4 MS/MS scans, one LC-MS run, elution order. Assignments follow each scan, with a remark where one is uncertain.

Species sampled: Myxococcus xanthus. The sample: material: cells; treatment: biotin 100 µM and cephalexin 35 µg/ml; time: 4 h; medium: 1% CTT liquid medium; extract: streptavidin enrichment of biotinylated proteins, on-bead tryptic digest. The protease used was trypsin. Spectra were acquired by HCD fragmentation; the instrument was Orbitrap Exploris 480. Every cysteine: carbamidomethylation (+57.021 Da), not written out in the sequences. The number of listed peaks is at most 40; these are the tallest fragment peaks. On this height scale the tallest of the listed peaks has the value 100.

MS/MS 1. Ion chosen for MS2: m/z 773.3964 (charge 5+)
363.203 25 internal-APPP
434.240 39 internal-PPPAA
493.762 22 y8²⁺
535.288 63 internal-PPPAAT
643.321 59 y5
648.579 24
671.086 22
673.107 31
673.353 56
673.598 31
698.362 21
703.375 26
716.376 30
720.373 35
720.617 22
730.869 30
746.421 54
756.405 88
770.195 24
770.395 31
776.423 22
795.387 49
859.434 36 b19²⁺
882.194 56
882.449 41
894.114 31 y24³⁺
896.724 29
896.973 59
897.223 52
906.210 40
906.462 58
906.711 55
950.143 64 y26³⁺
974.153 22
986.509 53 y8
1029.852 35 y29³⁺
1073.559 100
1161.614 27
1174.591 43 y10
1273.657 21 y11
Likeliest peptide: VAAPPPAATPAAPAPAAEKPVEKPGHQVTSPFVGTFYR plus a calcium ion in place of two protons (+37.947 Da), site not determined, 0.40

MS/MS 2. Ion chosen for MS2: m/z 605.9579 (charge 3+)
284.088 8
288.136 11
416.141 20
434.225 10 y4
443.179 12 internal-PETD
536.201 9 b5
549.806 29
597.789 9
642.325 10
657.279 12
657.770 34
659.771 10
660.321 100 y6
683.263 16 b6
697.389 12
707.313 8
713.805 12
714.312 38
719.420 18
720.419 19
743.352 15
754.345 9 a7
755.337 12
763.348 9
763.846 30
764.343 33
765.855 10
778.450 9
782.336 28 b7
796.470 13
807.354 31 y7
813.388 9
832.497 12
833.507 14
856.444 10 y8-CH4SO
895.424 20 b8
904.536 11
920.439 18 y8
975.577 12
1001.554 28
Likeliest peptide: YGGEEFVIIM[Oxidation]PETDAK picked at isotope +1, 0.90
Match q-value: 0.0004

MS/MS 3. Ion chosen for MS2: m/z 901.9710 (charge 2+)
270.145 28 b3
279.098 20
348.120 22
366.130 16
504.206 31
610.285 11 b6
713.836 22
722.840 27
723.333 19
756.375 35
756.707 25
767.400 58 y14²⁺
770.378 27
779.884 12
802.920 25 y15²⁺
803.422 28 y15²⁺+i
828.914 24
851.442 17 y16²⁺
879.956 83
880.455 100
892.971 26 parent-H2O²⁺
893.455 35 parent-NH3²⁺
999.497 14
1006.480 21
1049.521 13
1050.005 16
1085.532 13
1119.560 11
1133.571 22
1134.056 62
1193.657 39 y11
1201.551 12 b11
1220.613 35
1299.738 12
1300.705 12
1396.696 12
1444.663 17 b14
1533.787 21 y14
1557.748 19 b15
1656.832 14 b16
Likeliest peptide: TPAPDQPPFVEVGSIVK with a sodium ion in place of a proton (+21.982 Da) (unlocalised), 0.90
Protein: Biotin carboxyl carrier protein of acetyl-CoA carboxylase (accB, Q1D0B8)

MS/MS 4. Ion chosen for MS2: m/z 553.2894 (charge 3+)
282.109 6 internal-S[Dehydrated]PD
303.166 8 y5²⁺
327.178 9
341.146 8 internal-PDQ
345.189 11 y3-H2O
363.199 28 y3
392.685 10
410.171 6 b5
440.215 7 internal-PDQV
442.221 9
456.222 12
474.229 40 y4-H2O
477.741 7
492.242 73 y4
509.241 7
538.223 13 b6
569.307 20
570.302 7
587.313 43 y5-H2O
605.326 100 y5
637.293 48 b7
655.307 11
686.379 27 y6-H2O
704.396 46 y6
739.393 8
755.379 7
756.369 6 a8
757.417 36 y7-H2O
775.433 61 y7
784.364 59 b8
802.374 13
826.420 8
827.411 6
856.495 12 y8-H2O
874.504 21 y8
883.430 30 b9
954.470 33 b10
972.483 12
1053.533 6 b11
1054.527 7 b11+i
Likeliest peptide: AGS[Dehydrated]PDQVFVAVLESTR, 0.45; AGSPD[Dehydrated]QVFVAVLESTR, 0.40
The fragments leave the site open.